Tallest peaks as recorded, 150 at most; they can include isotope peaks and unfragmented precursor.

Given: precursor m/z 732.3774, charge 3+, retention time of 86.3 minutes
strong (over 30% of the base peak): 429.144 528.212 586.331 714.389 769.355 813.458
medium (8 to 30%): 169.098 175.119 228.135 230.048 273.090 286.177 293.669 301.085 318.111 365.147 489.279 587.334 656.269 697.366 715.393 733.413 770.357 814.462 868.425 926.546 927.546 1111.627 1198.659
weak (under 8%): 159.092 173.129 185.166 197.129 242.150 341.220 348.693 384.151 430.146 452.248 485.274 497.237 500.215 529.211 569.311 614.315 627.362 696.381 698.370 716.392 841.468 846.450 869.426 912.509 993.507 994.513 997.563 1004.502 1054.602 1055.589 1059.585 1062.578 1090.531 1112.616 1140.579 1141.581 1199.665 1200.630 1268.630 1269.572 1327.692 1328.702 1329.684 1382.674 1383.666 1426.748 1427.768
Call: IRENVSFFFQNITNQAPAV
Posterior probability: 90%
Modified residues: none
Chemical formula: C100H151N27O29
Calculated mass: 2194.1171 Da
Precursor error: -3.1 ppm
Intensity explained: 14%
Bond coverage: 7 of 18
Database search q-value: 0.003
Protein match: DNA repair and recombination protein RAD54B (Rad54b, Q6PFE3)
Protein positions: 868-886
Species: Mus musculus
Neutral mass: 2194.110 Da
Residues whose order the peaks leave open: I1-F7, I12-N14, Q15-A16, P17-V19
Peaks accounted for:
286.177: y3
485.274: y5
813.458: y8
814.462: y8 M+1
846.450: b7
993.507: b8
994.513: b8 M+1
1140.579: b9
1141.581: b9 M+1
1268.630: b10
1382.674: b11
1383.666: b11 M+1

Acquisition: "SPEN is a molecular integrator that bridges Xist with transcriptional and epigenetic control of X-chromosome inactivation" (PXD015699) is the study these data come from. Source species: Mus musculus. Sample details: material: nuclear extract; extract: GFP-trap immunoprecipitate. For digestion, trypsin was used. Instrument = Q Exactive HF-X; fragmentation = HCD.